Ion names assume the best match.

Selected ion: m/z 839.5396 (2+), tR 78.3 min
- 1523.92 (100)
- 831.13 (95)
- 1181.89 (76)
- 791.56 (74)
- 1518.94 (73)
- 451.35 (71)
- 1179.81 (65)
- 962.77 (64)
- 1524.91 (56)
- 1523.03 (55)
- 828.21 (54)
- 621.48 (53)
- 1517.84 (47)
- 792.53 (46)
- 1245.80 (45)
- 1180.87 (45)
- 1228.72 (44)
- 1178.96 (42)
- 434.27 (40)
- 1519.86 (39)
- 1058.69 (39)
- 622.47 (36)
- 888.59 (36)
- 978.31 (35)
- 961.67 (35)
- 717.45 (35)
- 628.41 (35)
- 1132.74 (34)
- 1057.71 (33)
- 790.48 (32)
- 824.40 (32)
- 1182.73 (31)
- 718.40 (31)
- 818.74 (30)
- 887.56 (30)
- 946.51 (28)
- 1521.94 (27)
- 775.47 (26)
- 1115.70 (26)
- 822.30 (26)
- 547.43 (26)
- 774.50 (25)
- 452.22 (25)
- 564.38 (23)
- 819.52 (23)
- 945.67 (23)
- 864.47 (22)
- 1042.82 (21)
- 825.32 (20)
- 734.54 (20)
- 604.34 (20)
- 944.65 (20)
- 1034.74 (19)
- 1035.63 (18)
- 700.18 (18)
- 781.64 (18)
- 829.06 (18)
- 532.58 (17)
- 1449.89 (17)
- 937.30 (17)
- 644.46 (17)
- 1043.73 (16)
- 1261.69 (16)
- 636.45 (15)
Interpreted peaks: y1 at 451.35 | y2 at 564.38 | y3 at 621.48 | y4 at 734.54 | y5 at 791.56 | y7 at 961.67 | b1 at 434.27 | b3 at 604.34 | b4 at 717.45 | b5 at 774.50 | b6 at 887.56 | b8 at 1057.71 | b2 or y2-NH3 at 547.43 | b7 or y7-NH3 at 944.65 | y1 isotope at 452.22 | y5 isotope at 792.53
Candidates:
  (tmtpro)-ELGLGLGLGLK(tmtpro) | 99%
Mods: a TMTpro tag on the N-terminus and a TMTpro tag on K11 | Share of listed intensity explained: 25% | Bonds covered: 9 of 10 | Stretches of unproven order: L2-G3

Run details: Species: Homo sapiens. Proteins were digested with trypsin. Which instrument and fragmentation? Orbitrap Fusion Lumos and CID. Fragment tolerance: 0.5 m/z.